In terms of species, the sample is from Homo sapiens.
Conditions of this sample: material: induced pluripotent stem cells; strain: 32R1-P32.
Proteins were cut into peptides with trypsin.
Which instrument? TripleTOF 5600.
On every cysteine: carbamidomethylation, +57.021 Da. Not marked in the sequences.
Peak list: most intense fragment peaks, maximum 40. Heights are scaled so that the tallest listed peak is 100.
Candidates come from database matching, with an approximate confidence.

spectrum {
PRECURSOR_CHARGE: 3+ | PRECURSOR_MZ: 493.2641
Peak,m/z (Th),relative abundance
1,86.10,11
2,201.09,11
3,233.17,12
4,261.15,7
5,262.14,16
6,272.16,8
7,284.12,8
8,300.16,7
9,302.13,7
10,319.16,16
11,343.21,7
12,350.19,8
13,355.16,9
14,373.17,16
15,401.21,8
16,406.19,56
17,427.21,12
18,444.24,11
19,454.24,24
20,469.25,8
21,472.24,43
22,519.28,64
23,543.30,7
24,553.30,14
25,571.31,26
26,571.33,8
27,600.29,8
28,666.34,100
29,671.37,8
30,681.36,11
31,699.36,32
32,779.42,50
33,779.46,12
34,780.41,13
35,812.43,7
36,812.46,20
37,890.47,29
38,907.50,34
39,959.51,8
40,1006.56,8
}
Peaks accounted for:
262.14 → y2+ +DK
319.16 → y3+ +G
406.19 → y4+ +S
519.28 → y5+ +I
666.34 → y6+ +F
779.42 → y7+ +L
907.50 → y8+ +Q
1006.56 → y9+ +V
300.16 → b3+ +VAE
401.21 → b4+ +T
472.24 → b5+ +A
571.31 → b6+ +V
699.36 → b7+ +Q
812.46 → b8+ +L
959.51 → b9+ +F
302.13 → y3-NH3+
890.47 → y8-NH3+
454.24 → b5-H2O+
553.30 → b6-H2O+
681.36 → b7-H2O+
272.16 → a3+
444.24 → a5+
671.37 → a7+
201.09 → internal AE
373.17 → internal AETA
86.10 → Imm-L/I
Peptide call: VAETAVQLFISGDK - confident
Molecular formula: C66H108N16O22; Calculated monoisotopic mass: 1476.7824 Da; Mass error: -8.1 ppm; Intensity explained: 83%; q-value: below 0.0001; Taxon: Homo sapiens; Neutral mass: 1476.770 Da; Order not shown by the fragments: V1-E3, D13-K14